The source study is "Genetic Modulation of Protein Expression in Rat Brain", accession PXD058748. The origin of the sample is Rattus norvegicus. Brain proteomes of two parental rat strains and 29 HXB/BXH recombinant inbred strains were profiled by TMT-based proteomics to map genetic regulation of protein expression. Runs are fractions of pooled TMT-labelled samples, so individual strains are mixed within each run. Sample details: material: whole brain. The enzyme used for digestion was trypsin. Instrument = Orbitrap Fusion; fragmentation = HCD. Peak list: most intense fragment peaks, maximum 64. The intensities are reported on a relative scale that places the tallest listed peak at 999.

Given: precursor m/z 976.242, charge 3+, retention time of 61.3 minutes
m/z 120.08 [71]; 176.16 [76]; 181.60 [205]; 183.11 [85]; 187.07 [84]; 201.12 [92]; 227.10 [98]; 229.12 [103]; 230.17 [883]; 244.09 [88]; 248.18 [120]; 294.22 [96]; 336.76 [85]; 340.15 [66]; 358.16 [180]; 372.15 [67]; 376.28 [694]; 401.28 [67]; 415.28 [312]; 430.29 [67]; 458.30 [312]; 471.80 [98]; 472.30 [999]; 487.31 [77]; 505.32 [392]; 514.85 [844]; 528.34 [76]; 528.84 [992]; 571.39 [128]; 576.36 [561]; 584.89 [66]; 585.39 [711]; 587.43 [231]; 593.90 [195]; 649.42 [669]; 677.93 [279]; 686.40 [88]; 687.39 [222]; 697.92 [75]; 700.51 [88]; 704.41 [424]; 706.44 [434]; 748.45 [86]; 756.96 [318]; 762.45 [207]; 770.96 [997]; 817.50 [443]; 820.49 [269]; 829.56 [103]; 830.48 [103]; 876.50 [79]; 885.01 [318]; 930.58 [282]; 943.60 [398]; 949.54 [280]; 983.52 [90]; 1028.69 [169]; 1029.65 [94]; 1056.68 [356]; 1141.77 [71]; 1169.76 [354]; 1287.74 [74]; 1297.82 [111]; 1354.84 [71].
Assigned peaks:
  376.28 y1+
  505.32 y2+
  576.36 y3+
  704.41 y4+
  817.50 y5+
  930.58 y6+
  1029.65 y7+
  1287.74 y9+
  587.43 b1+
  294.22 b1++
  700.51 b2+
  829.56 b3+
  415.28 b3++
  943.60 b4+
  472.30 b4++
  1056.68 b5+
  528.84 b5++
  1169.76 b6+
  585.39 b6++
  1297.82 b7+
  649.42 b7++
  1354.84 b8+
  677.93 b8++
  706.44 b9++
  770.96 b10++
  820.49 b11++
  885.01 b12++
  949.54 b13++
  487.31 y2-H2O+
  686.40 y4-H2O+
  687.39 y4-NH3+
  697.92 b9-NH3++
  762.45 b10-NH3++
  876.50 b12-NH3++
  1028.69 a5+
  1141.77 a6+
  187.07 internal GE
  201.12 internal EV-CO
  229.12 internal EV
  244.09 internal EN
  340.15 internal EVE-H2O
  358.16 internal EVE
  372.15 internal QGGE
  230.17 whole tag
Peptide matches:
* [TMT6plex]-K[TMT6plex]LENLLQGGEVEEVILQAEK[TMT6plex], 99%
Elemental formula: C122[13C]12H227N28[15N]3O40 | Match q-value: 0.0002 | Observed mass: 2925.704 Da